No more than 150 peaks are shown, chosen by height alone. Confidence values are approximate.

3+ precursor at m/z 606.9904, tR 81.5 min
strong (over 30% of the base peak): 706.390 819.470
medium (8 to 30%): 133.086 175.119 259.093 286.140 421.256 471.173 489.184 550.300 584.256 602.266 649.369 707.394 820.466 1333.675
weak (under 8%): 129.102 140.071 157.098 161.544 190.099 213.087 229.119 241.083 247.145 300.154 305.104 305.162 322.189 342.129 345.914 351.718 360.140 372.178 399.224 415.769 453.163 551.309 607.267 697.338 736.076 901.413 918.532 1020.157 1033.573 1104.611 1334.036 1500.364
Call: ETEEIIADVLGVEVFR (99%)
Chemical formula: C81H131N19O28
Theoretical neutral mass: 1817.9411 Da
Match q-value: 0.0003
Observed mass: 1817.949 Da
Fragment ions: y6 706.390, y7 819.470, y4 550.300, y6 isotope 707.394, b5-H2O 584.256, y3 421.256, b5 602.266, y1 175.119, b4-H2O 471.173, y5 649.369, int(EE) 259.093, b4 489.184, int(ADV) 286.140, y7 isotope 820.466, int(GV) 157.098, y2-NH3 305.162, b3-H2O 342.129, int(EE-H2O) 241.083, b8 901.413, int(GV-CO) 129.102, b6-H2O 697.338, y9 1033.573, int(EEI) 372.178, int(VE) 229.119, y2 322.189, b3 360.140, int(IAD) 300.154, b2-H2O 213.087, y10 1104.611, y8 918.532, int(VF) 247.145, int(IADV) 399.224

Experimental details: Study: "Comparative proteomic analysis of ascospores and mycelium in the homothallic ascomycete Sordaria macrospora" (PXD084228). Species: Sordaria macrospora. Recorded for this sample: genotype: wild type; medium: SWG medium. The proteins were cleaved with trypsin. How were the spectra acquired? On Q Exactive HF, using HCD.